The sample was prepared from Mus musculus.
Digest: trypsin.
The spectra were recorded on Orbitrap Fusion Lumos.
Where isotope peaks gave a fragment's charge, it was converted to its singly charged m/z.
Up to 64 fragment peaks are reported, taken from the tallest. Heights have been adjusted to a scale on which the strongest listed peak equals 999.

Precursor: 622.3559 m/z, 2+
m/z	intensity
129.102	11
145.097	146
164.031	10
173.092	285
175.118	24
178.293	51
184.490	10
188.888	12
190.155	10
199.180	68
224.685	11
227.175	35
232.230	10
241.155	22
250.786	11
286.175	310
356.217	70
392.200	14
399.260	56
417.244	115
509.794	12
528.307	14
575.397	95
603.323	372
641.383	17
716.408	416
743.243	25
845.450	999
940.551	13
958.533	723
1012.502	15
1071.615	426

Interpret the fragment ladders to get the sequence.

With m/z 622.3559 and charge 2+, the precursor has a neutral mass of 1242.697 Da.

We read the y series from the C-terminus, starting from water plus a proton (19.018):
y1 175.118: +156.100 = R
y3 417.244: +242.126 = perhaps E + L/I, or K + N (order unknown)
y4 603.323: +186.079 = W
y5 716.408: +113.085 = L/I
y6 845.450: +129.042 = E
y7 958.533: +113.083 = L/I
y8 1071.615: +113.082 = L/I
Subtracting the last y ion from MH+: 172.09 = perhaps A + T (order unknown)

b ladder, read from the N-terminal end, beginning with a proton (1.007):
b2 173.092: +172.085 = perhaps A + T (order unknown)
b3 286.175: +113.083 = L/I
b4 399.260: +113.085 = L/I
b5 528.307: +129.047 = E
b6 641.383: +113.076 = L/I

Putting the steps together: [gap 172.085]LLELW[gap 242.126]R. This is not a full sequence. Each L may be isoleucine.

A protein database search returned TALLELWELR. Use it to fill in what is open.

172.085 Da is TA, whose residues add up to 172.085.
242.126 Da is EL, whose residues add up to 242.127.
Peptide mass: 1242.697 Da (calculated).

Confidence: 99%
Explained peaks:
- 145.097: a2
- 173.092: b2
- 175.118: y1
- 199.180: int LL-CO
- 227.175: int LL
- 286.175: b3
- 356.217: int LLE
- 399.260: b4
- 417.244: y3
- 528.307: b5
- 603.323: y4
- 641.383: b6
- 716.408: y5
- 845.450: y6
- 958.533: y7
- 1071.615: y8